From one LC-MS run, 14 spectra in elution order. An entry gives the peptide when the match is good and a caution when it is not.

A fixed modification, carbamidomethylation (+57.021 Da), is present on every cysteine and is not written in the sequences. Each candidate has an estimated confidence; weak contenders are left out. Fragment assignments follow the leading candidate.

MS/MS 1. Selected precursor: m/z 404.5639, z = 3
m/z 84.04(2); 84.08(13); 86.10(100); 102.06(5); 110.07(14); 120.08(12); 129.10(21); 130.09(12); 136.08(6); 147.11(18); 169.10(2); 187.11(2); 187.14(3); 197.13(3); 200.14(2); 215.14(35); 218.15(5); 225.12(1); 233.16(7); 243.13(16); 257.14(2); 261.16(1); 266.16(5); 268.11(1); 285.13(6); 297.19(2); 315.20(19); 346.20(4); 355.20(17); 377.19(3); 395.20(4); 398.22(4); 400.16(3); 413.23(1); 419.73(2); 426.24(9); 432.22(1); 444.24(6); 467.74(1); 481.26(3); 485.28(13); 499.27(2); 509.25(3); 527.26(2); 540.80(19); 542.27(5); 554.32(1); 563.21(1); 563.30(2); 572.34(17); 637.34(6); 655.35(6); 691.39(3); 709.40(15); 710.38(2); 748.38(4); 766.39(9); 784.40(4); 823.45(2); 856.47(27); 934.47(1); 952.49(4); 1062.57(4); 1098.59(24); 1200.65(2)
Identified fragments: none
What it could be: no reliable match
Neutral mass: 1210.670 Da

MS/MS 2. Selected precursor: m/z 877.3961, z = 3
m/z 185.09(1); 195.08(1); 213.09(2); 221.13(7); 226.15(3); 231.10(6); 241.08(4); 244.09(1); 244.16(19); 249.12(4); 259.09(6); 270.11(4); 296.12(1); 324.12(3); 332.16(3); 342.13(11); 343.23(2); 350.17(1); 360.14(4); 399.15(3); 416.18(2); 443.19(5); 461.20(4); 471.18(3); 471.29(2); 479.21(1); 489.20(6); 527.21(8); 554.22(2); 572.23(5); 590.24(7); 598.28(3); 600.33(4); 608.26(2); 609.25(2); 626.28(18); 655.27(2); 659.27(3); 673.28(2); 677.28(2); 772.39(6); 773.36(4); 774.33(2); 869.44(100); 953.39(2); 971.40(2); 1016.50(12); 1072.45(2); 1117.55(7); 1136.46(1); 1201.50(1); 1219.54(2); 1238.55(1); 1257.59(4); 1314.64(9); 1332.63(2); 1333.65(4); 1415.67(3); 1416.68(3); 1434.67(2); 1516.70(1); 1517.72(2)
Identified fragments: none
What it could be: no peptide assigned
Neutral mass: 2629.166 Da

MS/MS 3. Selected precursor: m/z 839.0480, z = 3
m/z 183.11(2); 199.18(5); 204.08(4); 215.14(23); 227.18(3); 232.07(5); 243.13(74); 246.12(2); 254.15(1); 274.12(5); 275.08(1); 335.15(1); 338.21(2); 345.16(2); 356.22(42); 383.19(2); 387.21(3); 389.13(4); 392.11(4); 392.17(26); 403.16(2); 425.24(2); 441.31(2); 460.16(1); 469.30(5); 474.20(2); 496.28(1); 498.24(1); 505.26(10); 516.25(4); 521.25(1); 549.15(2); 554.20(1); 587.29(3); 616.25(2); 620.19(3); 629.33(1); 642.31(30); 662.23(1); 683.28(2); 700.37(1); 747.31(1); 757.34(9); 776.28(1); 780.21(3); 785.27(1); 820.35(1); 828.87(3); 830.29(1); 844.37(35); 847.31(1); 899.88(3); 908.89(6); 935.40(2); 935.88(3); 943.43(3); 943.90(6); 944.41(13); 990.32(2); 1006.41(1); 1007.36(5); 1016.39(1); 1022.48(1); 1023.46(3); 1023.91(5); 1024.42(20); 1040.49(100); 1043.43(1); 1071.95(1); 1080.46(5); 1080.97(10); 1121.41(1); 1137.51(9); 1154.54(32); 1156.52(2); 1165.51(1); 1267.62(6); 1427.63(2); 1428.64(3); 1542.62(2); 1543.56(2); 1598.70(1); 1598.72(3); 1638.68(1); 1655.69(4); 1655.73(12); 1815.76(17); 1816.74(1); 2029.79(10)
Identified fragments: none
What it could be: unknown
Neutral mass: 2514.122 Da

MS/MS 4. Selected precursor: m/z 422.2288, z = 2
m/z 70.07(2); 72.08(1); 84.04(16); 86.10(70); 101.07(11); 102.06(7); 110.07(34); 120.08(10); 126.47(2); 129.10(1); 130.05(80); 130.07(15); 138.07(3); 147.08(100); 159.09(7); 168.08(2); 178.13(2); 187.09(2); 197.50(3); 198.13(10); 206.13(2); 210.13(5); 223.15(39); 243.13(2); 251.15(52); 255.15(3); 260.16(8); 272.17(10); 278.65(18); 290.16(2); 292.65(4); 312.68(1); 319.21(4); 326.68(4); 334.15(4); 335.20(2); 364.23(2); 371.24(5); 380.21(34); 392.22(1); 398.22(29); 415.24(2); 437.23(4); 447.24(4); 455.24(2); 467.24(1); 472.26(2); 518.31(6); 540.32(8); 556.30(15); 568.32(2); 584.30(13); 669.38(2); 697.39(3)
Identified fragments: none
What it could be: unknown
Neutral mass: 842.443 Da

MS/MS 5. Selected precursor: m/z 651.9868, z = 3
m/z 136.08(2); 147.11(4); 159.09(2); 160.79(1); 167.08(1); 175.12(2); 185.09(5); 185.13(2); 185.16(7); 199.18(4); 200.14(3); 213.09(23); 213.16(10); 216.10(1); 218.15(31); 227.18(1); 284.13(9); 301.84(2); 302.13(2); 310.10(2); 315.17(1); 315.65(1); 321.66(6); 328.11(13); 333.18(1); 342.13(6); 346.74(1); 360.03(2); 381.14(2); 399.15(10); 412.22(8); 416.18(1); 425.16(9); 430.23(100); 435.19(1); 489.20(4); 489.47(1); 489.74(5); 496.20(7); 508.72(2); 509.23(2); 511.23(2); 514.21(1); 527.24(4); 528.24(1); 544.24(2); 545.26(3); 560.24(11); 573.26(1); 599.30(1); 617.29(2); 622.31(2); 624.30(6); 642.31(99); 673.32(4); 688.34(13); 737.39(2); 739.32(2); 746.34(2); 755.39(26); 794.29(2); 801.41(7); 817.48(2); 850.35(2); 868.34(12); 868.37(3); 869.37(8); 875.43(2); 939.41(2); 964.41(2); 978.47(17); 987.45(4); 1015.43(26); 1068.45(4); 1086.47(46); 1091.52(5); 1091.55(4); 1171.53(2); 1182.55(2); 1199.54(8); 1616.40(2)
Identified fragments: none
What it could be: not identified
Neutral mass: 1952.939 Da

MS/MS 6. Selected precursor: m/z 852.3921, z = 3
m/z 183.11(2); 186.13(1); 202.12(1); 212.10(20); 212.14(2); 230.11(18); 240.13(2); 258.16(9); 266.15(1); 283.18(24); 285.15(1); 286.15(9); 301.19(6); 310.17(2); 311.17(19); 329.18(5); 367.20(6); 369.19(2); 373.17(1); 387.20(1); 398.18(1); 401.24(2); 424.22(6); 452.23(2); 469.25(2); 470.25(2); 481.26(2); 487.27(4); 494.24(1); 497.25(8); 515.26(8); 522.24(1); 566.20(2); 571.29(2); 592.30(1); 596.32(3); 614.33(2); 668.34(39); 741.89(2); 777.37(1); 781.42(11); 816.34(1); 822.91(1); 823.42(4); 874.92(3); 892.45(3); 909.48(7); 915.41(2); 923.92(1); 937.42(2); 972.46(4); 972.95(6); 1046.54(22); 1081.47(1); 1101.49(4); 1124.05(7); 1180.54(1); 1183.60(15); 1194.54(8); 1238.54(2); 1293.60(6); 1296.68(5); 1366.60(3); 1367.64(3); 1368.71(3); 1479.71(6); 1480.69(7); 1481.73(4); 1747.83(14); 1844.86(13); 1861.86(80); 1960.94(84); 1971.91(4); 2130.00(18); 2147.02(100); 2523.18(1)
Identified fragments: none
What it could be: unidentified
Neutral mass: 2554.154 Da

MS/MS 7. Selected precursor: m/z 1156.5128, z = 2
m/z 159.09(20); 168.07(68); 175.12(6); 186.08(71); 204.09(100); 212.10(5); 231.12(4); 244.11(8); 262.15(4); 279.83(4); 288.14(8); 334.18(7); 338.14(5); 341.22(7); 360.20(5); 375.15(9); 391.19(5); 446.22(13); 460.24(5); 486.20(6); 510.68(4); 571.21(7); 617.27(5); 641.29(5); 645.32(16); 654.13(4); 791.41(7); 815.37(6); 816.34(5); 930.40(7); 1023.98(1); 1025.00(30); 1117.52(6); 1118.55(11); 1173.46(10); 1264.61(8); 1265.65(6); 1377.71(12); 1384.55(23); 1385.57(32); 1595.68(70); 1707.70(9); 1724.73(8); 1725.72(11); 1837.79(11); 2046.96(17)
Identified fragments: none
What it could be: unknown
Neutral mass: 2311.011 Da

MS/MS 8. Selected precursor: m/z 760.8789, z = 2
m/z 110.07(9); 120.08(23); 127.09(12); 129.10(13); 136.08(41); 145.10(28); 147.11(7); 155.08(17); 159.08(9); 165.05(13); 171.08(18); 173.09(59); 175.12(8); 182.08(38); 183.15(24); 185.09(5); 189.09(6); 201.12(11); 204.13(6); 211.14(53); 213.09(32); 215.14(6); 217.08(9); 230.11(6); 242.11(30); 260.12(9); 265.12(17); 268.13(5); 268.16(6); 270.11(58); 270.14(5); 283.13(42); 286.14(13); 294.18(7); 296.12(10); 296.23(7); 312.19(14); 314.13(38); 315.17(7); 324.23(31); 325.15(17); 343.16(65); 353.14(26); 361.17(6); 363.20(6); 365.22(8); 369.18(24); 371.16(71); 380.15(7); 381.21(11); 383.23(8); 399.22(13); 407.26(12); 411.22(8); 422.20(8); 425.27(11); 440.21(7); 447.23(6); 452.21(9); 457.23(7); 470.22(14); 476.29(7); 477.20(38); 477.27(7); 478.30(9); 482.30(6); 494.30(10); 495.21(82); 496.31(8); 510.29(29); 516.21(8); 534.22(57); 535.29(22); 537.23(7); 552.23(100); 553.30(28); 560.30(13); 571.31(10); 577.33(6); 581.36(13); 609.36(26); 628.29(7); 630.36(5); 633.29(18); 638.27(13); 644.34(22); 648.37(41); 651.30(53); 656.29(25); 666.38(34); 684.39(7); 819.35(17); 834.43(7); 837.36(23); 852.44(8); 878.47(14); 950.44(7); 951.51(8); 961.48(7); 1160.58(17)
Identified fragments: none
What it could be: unidentified
Neutral mass: 1519.743 Da

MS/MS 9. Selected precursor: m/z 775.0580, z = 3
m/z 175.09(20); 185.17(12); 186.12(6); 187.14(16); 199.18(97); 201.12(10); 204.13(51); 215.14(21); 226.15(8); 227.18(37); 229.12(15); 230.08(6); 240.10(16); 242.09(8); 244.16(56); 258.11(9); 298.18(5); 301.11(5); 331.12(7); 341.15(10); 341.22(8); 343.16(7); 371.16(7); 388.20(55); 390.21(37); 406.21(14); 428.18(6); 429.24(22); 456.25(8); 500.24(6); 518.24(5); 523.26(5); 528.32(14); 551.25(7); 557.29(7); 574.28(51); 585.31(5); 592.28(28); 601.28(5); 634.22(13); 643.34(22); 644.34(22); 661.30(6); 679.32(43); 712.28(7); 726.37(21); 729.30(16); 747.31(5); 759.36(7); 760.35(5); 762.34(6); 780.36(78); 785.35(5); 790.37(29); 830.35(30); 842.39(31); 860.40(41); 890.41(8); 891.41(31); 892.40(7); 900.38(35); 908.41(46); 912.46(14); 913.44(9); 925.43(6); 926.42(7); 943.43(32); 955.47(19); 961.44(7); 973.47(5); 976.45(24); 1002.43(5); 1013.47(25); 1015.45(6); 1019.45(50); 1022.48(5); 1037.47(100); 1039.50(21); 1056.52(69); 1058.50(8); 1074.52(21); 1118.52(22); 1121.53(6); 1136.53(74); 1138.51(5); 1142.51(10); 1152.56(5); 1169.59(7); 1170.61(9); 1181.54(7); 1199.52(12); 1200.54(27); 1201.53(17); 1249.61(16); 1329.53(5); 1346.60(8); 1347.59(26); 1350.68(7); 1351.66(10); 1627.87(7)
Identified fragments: none
What it could be: not identified
Neutral mass: 2322.152 Da

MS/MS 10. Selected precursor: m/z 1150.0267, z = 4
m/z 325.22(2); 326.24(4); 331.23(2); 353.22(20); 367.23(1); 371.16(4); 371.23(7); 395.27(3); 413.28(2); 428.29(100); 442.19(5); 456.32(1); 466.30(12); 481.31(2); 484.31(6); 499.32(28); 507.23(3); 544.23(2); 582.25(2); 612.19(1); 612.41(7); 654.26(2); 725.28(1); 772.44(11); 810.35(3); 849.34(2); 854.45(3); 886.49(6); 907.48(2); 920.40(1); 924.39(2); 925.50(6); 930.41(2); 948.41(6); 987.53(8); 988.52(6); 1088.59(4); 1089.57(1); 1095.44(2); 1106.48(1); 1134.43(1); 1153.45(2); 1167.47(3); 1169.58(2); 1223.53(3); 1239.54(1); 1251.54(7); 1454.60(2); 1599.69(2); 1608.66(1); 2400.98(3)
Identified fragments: none
What it could be: unassigned
Neutral mass: 4596.078 Da

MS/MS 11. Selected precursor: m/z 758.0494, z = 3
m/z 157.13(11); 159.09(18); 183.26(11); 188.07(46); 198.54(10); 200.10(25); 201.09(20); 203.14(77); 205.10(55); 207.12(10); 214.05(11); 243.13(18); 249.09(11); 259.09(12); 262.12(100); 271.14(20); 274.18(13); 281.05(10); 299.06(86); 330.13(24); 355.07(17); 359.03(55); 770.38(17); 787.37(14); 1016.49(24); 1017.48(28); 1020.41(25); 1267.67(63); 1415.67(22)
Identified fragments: none
What it could be: none found
Neutral mass: 2271.126 Da

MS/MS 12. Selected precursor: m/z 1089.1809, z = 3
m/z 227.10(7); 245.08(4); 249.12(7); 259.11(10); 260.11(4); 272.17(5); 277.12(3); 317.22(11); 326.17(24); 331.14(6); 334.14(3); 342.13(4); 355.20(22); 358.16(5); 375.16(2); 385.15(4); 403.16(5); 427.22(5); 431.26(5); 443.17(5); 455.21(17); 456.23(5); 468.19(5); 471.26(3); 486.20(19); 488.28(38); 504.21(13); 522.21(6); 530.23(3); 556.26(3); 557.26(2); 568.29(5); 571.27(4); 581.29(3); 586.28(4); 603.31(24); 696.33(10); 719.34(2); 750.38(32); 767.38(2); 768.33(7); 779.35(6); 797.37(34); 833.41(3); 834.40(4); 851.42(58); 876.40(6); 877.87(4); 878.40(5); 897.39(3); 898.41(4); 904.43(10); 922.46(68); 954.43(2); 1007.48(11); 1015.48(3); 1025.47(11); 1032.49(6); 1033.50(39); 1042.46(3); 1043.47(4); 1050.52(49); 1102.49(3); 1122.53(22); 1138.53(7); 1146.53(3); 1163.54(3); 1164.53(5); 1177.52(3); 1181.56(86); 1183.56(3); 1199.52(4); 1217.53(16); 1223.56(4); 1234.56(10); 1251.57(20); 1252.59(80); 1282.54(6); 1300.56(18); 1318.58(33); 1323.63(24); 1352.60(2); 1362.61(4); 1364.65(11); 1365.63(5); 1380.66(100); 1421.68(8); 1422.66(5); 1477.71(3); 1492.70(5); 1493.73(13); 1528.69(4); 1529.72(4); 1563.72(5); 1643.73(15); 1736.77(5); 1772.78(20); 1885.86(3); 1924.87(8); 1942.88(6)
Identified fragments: none
What it could be: no confident match
Neutral mass: 3264.521 Da

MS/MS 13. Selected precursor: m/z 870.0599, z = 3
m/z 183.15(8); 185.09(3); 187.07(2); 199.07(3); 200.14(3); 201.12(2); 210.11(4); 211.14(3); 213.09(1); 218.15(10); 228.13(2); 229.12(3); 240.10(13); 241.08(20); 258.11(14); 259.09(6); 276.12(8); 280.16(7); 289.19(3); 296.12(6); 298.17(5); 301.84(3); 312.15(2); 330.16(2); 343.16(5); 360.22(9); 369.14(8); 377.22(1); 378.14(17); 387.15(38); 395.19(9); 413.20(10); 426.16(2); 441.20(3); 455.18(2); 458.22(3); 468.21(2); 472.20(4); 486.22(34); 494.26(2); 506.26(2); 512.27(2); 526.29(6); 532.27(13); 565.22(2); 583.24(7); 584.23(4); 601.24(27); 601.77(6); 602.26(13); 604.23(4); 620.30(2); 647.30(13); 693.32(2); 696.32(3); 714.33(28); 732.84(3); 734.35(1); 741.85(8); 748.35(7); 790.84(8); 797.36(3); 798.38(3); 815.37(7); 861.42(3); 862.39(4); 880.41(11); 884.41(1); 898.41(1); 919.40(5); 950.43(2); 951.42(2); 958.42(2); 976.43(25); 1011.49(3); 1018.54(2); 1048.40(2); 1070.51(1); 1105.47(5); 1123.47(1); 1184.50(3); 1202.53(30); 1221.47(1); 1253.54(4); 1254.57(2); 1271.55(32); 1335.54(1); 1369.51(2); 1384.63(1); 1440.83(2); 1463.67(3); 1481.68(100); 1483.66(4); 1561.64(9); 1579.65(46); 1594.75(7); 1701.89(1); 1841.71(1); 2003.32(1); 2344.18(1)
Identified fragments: none
What it could be: unassigned
Neutral mass: 2607.158 Da

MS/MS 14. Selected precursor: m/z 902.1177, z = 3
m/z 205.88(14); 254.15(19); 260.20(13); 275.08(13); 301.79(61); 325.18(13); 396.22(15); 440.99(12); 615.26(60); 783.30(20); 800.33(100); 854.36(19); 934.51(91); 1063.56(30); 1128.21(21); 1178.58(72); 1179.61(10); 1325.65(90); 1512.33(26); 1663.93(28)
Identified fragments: none
What it could be: unknown
Neutral mass: 2703.331 Da

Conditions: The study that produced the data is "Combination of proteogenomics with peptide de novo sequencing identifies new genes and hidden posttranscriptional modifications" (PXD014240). Organism of origin: Sordaria macrospora. The proteins underwent trypsin digestion.